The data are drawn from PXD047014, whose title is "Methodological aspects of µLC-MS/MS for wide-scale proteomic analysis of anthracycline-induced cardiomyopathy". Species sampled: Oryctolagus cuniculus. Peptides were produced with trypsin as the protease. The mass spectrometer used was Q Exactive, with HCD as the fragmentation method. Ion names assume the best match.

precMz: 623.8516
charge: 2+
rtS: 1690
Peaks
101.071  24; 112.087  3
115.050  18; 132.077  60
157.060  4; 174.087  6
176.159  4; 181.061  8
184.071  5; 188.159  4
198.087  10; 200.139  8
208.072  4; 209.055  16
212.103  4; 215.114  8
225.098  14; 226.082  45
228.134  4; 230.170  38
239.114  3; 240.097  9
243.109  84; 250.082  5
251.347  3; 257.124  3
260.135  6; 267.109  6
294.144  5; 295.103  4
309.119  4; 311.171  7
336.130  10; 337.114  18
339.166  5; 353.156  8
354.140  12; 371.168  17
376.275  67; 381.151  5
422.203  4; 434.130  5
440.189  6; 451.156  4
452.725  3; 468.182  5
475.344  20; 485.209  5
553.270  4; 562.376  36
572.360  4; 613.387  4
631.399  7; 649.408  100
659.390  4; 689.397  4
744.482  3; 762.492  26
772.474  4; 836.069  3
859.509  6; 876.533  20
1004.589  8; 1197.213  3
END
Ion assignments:
- 101.071: immonium Q
- 200.139: NI-CO internal
- 215.114: a2
- 225.098: b2-H2O
- 226.082: b2-NH3
- 228.134: NI internal
- 230.170: cleaved tag
- 243.109: b2
- 257.124: QQ internal
- 353.156: b3-H2O
- 354.140: b3-NH3
- 371.168: b3
- 376.275: y1
- 468.182: b4-NH3
- 475.344: y2
- 485.209: b4
- 562.376: y3
- 631.399: y4-H2O
- 649.408: y4
- 744.482: y5-H2O
- 762.492: y5
- 859.509: y6-NH3
- 876.533: y6
- 1004.589: y7
Putative peptide: NQQNISSVK[TMT6plex] 99%
Theoretical neutral mass: 1245.6880 Da
Precursor mass error: +0.5 ppm
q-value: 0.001
Organism: Oryctolagus cuniculus
Order not fixed by the main ion series: N1-Q2